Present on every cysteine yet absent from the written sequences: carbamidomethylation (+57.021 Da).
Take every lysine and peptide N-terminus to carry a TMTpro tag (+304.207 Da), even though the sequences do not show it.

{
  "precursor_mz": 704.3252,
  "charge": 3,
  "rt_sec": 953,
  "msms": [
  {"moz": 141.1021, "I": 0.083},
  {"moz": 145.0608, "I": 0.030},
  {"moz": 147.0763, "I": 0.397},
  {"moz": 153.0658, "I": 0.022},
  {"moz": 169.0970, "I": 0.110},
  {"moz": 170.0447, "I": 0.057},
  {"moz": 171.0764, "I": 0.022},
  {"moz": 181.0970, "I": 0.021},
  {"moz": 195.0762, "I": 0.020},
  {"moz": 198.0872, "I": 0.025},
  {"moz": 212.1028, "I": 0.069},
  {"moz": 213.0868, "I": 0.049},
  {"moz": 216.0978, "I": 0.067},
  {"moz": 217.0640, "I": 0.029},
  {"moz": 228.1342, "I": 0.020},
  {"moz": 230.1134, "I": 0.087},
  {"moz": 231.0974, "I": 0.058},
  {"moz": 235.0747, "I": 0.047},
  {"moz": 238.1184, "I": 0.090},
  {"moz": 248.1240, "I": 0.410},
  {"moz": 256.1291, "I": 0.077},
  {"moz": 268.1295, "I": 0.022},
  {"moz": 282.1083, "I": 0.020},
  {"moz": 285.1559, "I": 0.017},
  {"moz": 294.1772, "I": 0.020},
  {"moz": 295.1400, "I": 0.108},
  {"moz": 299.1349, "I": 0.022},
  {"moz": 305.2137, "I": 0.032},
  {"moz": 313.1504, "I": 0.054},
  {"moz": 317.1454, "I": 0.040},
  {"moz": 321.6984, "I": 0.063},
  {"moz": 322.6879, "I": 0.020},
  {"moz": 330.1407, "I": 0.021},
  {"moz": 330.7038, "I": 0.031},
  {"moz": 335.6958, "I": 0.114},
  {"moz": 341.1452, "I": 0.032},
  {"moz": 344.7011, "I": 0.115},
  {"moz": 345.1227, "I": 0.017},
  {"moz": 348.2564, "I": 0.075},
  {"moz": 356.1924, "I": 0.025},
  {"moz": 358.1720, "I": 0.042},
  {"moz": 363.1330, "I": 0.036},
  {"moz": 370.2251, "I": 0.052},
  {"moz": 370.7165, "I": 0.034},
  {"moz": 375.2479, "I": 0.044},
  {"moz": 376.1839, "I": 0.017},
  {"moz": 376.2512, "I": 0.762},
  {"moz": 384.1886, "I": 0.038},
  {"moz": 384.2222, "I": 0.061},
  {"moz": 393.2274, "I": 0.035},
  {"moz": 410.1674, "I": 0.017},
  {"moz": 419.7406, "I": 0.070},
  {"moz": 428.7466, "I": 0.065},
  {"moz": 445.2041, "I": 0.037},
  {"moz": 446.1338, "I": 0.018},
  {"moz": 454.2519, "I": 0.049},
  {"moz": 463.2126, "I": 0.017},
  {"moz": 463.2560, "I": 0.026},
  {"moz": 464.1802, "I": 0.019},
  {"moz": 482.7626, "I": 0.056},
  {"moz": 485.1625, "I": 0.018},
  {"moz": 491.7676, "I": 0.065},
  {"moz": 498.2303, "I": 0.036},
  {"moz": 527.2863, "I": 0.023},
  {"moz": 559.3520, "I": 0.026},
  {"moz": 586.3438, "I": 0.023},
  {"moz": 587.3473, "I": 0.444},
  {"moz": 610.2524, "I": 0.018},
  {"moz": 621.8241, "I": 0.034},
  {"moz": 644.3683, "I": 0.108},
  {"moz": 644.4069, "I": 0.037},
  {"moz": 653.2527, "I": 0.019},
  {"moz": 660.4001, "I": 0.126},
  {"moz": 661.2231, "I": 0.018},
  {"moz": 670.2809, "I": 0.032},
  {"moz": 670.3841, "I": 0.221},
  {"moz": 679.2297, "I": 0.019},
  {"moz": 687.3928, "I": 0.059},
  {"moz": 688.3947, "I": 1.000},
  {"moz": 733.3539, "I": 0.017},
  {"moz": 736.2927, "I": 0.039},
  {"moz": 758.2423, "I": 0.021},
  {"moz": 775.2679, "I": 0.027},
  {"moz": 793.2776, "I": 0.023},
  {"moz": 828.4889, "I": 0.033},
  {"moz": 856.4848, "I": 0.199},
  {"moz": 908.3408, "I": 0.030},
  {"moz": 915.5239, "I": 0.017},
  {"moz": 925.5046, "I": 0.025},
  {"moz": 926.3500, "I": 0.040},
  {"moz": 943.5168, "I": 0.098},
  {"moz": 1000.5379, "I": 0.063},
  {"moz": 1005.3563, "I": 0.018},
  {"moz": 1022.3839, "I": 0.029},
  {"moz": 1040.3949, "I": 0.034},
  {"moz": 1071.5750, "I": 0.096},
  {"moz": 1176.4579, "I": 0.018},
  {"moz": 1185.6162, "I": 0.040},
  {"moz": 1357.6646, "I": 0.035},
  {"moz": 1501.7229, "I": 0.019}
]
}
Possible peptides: {"APNTPASGANGDGSM(ox)SQTQ": "99%"}
Molecular formula: C77[13C]7H136N24[15N]2O35S
Error: -0.9 ppm
Backbone bonds with an ion: 14 of 18
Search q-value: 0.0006
Source protein: Protease 1 (P15636)
Location: 287-305
Organism: Achromobacter lyticus
Precursor neutral mass: 2109.954 Da
Specificity: one end was not made by the enzyme
Fragment matches:
- y(1), 147.0763
- y(2), 248.1240
- y(3), 376.1839
- y(4), 463.2126
- y(5), 610.2524
- y(9), 926.3500
- y(10), 1040.3949
- b(1), 376.2512
- b(3), 587.3473
- b(4), 688.3947
- b(6), 856.4848
- b(7), 943.5168
- b(8), 1000.5379
- b(9), 1071.5750
- b(10), 1185.6162
- b(12), 1357.6646
- b(14), 1501.7229
- y(2)-H2O, 230.1134
- y(2)-NH3, 231.0974
- y(3)-H2O, 358.1720
- y(4)-H2O, 445.2041
- y(7)-H2O, 736.2927
- y(9)-H2O, 908.3408
- y(10)-H2O, 1022.3839
- b(4)-H2O, 670.3841
- b(7)-H2O, 925.5046
- a(1), 348.2564
- a(3), 559.3520
- a(4), 660.4001
- a(6), 828.4889
- a(7), 915.5239
- int PA-CO, 141.1021
- int SG, 145.0608
- int PA, 169.0970
- int NT-H2O, 198.0872
- int PN, 212.1028
- int NT, 216.0978
- int SM(ox)-H2O, 217.0640
- int SM(ox), 235.0747
- int PAS-H2O, 238.1184
- int PAS, 256.1291
- int PNT-H2O, 295.1400
- int SQT-H2O, 299.1349
- int PNT, 313.1504
- int SQT, 317.1454
- int SGAN, 330.1407
- int M(ox)SQ-H2O, 345.1227
- int M(ox)SQ, 363.1330
- int NTPA, 384.1886
- int M(ox)SQT, 464.1802
- int PASGAN, 498.2303
- tag ion, 305.2137

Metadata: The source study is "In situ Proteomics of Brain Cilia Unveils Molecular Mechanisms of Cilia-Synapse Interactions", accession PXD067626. Species sampled: Mus musculus. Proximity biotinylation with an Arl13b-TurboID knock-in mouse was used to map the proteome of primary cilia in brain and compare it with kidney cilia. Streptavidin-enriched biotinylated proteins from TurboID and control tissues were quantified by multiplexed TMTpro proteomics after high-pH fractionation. The enzyme used for digestion was trypsin. For these spectra the fragmentation method was HCD.